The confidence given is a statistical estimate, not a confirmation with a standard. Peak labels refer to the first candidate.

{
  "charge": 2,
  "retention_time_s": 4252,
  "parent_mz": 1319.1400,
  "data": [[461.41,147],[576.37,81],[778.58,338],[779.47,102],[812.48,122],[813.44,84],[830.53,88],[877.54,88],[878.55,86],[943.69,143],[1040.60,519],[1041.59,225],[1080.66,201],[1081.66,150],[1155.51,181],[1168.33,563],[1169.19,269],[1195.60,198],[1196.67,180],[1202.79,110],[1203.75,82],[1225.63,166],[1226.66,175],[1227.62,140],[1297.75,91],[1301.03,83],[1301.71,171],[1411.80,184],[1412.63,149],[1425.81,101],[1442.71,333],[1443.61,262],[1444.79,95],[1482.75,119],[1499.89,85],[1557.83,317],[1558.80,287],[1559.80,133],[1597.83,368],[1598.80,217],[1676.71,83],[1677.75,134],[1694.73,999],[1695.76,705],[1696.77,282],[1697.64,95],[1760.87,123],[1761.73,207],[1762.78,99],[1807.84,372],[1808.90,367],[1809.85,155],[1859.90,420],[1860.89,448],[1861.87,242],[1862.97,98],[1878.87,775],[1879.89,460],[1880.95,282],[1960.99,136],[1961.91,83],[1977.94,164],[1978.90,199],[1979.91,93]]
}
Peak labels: y15 at 1694.73, y17 at 1878.87, y15 iso1 at 1695.76, y21 2+ at 1168.33, y9 at 1040.60, y17 iso1 at 1879.89, b17 iso1 at 1860.89, b17 at 1859.90, y16 at 1807.84, b15 at 1597.83, y16 iso1 at 1808.90, y7 at 778.58, y13 at 1442.71, y14 at 1557.83, y14 iso1 at 1558.80, y13 iso1 at 1443.61, y9 iso1 at 1041.59, b15 iso1 at 1598.80, b10 at 1080.66, y18 iso1 at 1978.90, b11 at 1195.60, b13 at 1411.80, y10 at 1155.51, b11 iso1 at 1196.67, y11 at 1226.66, y18 at 1977.94, b10 iso1 at 1081.66, b13 iso1 at 1412.63, y4 at 461.41, b9 at 943.69, y11 iso1 at 1227.62, b18 at 1960.99, y15-NH3 at 1677.75, b16 at 1760.87, b8-H2O at 812.48, b14 at 1482.75, b22 2+ at 1202.79, y7 iso1 at 779.47, y8 at 877.54, b8 at 830.53, b18 iso1 at 1961.91, y5 at 576.37
Candidate: TSNPFLVAIHDSEADYVTTDNLSK (very strong)
PTMs: none | Molecular formula: C115H177N29O42 | Mass error: +1.8 ppm | Intensity explained: 79% | Species: Mus musculus | Observed mass: 2636.265 Da | Order not shown by the fragments: T1-N3, P4-L6, S12-E13, N21-L22, S23-K24

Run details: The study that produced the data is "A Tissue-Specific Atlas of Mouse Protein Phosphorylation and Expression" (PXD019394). Material from Mus musculus was analysed. Sample details: run type: fraction series; material: brain; extract: whole proteome, in-gel tryptic digest; fraction: 3. Digestion enzyme: trypsin. Acquisition: CID on LTQ Orbitrap. Fragment tolerance: 0.5 m/z.